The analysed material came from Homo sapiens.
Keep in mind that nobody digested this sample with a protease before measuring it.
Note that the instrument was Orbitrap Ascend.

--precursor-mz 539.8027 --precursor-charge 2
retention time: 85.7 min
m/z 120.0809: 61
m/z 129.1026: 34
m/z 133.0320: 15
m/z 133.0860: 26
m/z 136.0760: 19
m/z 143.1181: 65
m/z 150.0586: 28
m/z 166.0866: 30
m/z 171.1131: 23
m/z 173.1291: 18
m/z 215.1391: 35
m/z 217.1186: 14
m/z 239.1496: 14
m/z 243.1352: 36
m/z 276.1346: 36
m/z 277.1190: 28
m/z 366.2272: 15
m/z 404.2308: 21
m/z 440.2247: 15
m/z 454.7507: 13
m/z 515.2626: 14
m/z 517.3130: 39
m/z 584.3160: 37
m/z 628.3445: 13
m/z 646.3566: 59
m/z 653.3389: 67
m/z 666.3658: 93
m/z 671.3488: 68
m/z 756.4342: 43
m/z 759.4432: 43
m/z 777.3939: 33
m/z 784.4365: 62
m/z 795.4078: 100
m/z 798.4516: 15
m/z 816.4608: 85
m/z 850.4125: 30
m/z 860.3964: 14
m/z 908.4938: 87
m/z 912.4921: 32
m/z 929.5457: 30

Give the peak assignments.
120.0809 Imm-F | 143.1181 a2 | 150.0586 y1 | 171.1131 b2 | 215.1391 internal IE-CO | 243.1352 internal IE | 404.2308 internal GAKF | 454.7507 y8^2+ | 666.3658 y6 | 777.3939 y7-H2O | 795.4078 y7 | 798.4516 b8-H2O | 816.4608 b8 | 908.4938 y8 | 929.5457 b9

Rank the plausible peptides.
AVIEGAKFIM 99%

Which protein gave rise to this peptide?
Tyrosine-protein phosphatase non-receptor type 1 (PTPN1, P18031), residues 273 to 282.

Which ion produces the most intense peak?
The peak at m/z 795.4078 is assigned to y7, which represents the last 7 residues (EGAKFIM), charge 1+.